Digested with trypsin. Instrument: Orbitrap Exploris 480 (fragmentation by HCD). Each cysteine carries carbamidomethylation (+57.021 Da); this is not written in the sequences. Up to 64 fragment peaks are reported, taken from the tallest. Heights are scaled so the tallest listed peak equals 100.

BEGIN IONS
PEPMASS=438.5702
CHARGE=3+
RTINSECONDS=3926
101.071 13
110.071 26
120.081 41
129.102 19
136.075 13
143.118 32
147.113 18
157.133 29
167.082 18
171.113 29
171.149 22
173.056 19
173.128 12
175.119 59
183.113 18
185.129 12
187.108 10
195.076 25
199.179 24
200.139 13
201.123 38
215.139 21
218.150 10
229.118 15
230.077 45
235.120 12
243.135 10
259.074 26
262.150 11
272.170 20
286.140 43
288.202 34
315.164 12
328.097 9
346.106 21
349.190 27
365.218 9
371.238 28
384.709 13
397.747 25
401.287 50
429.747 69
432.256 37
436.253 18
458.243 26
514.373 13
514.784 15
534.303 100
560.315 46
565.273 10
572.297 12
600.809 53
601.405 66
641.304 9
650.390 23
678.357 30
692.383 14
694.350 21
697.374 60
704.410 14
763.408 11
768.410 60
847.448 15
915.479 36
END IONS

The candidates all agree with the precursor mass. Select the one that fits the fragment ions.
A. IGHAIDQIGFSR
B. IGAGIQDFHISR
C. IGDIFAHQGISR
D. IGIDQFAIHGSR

It is C, IGDIFAHQGISR. How many b and y ions match? 5 for A, 5 for B, 15 for C and 7 for D.

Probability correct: 99%
Annotation: 175.119: y1, 262.150: y2, 432.256: y4, 560.315: y5, 697.374: y6, 349.190: y6^2, 768.410: y7, 384.709: y7^2, 915.479: y8, 458.243: y8^2, 514.784: y9^2, 572.297: y10^2, 600.809: y11^2, 171.113: b2, 286.140: b3, 143.118: a2, 101.071: Q immonium, 110.071: H immonium, 120.081: F immonium
Looks chimeric with: DGGLYVPR (2+, m/z 438.73): 173.056: b2, 230.077: b3, 272.170: y2, 371.238: y3, 534.303: y4, 704.410: y6